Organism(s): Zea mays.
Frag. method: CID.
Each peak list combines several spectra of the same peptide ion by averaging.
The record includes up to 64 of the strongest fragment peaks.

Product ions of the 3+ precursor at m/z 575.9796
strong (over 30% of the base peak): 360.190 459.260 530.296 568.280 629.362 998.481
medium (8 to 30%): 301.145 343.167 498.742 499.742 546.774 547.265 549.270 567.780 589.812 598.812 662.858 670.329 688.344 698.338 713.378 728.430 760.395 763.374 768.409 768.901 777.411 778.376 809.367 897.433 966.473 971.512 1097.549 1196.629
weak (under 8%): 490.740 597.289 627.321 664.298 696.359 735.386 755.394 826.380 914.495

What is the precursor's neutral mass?
The m/z less the proton mass (1.00728), all multiplied by 3, is 1724.917 Da.

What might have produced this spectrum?
TAQTKPQGGEVVAVGAGR
Conf.: high

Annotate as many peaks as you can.
360.190 → y4
459.260 → y5
629.362 → y7
728.430 → y8
914.495 → y10
971.512 → y11
662.858 → y14²⁺
713.378 → y15²⁺
777.411 → y16²⁺
301.145 → b3
530.296 → b5
627.321 → b6
755.394 → b7
998.481 → b10
499.742 → b10²⁺
1097.549 → b11
549.270 → b11²⁺
1196.629 → b12
598.812 → b12²⁺
343.167 → y4-NH3
768.409 → y16-H2O²⁺
768.901 → y16-NH3²⁺
490.740 → b10-H2O²⁺
589.812 → b12-H2O²⁺

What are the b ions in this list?
b3, b5, b6, b7, b10, b11 and b12.

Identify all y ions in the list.
y4, y5, y7, y8, y10, y11, y14, y15 and y16.

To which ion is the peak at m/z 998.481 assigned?
The identity of the m/z 998.481 peak is b10: the first 10 residues (TAQTKPQGGE), charge 1+.